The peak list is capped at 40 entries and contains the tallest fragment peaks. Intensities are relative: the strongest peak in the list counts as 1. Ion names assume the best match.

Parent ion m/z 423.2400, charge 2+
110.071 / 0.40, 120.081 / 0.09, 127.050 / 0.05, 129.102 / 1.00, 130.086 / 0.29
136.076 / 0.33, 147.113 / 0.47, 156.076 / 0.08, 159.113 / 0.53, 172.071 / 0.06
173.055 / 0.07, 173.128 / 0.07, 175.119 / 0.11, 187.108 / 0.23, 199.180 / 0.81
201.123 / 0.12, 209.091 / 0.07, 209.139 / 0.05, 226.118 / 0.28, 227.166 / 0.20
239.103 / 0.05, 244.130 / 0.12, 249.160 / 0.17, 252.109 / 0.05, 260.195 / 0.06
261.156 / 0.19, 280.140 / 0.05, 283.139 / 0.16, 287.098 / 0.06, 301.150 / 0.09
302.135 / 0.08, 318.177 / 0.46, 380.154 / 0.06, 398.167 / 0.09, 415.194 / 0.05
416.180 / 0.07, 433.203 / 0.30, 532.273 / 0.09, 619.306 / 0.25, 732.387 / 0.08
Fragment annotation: 147.113 -> y1 +K, 261.156 -> y2 +N, 318.177 -> y3 +G, 433.203 -> y4 +D, 532.273 -> y5 +V, 619.306 -> y6 +S, 732.387 -> y7 +L, 129.102 -> y1-H2O, 130.086 -> y1-NH3, 244.130 -> y2-NH3, 301.150 -> y3-NH3, 415.194 -> y4-H2O, 416.180 -> y4-NH3, 199.180 -> a2, 159.113 -> int SV-CO, 172.071 -> int GN, 173.055 -> int DG, 173.128 -> int LS-CO, 187.108 -> int SV, 201.123 -> int LS, 287.098 -> int DGN, 302.135 -> int SVD
Suggested sequence: ILSVDGNK - secure
Formula: C36H64N10O13 | Matched intensity: 70% | Bond coverage: 7 of 7 | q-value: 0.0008 | Source protein: Transcription elongation factor SPT5 (SUPT5H, O00267) | Position in protein: 440-447 | Organism: Homo sapiens | Neutral mass: 844.465 Da | Stretches of unproven order: none

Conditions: Species: Homo sapiens. The sample: strain: HEK293T; material: whole-cell lysate; extract: none (whole-cell digest); pool: Control-PEROXO and HA-PEROXO cells combined, high pH fractionated. The digesting enzyme was trypsin. Run on Q Exactive HF-X.